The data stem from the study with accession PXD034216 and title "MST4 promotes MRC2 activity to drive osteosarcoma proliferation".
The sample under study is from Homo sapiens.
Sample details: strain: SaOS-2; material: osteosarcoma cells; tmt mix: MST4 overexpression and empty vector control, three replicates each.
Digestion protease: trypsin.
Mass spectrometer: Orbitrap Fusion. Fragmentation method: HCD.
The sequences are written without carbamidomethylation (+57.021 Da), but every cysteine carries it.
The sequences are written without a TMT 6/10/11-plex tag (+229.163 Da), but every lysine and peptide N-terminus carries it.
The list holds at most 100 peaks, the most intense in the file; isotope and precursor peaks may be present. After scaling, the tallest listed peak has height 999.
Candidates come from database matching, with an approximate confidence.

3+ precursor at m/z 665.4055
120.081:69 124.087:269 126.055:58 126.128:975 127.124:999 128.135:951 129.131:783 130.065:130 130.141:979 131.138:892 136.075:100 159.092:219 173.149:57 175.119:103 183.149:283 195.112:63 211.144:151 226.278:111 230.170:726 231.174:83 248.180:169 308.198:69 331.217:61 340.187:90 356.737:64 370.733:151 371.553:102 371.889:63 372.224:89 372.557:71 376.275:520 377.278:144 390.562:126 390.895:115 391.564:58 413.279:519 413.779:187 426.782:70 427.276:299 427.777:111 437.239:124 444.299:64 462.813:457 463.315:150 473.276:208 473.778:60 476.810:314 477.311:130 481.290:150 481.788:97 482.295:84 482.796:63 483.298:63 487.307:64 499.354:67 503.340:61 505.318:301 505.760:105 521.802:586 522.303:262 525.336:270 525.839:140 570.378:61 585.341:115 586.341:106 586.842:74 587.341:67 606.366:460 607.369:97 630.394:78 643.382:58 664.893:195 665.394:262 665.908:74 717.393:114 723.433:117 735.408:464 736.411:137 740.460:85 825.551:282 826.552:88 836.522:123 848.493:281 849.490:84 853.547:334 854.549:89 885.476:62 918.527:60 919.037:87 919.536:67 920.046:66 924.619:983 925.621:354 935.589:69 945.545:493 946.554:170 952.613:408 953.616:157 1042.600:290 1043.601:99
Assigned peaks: tag reporter 127.124 | a7 924.619 | tag reporter 130.141 | tag reporter 126.128 | tag reporter 128.135 | tag reporter 131.138 | tag reporter 129.131 | tag ion 230.170 | y7(2+) 521.802 | y1 376.275 | y6 945.545 | y4 735.408 | y3 606.366 | b7 952.613 | a7 13C 925.621 | b6 853.547 | b7(2+) 476.810 | y2 505.318 | b6(2+) 427.276 | y7 1042.600 | int(PL-28) 183.149 | a6 825.551 | y5 848.493 | b8(2+) 525.336 | y7(2+) 13C 522.303 | y6(2+) 473.276 | y6 13C 946.554 | b7 13C 953.616 | int(PL) 211.144 | b5(2+) 370.733 | y1 13C 377.278 | b8(2+) 13C 525.839 | y4 13C 736.411 | b7(2+) 13C 477.311 | int(PPLE) 437.239 | b6-17 836.522 | b5-17 723.433 | y4-18 717.393 | b6(2+) 13C 427.777 | y7 13C 1043.601 | y3 13C 607.369 | int(PLE) 340.187 | b6 13C 854.549 | a6 13C 826.552 | b5 740.460 | y5 13C 849.490 | tag ion 13C 231.174 | b7-17 935.589 | int(PPL) 308.198 | b2 499.354 | y2-18 487.307 | int(PP) 195.112 | y6(2+) 13C 473.778
Best match: LRPGSLVPPLETEK
Estimated confidence: 99%
Precursor mass error: -1.5 ppm; Bonds covered: 10 of 13; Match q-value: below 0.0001; Species: Homo sapiens; Measured neutral mass: 1993.195 Da; Order not fixed by the main ion series: L1-R2, P3-S5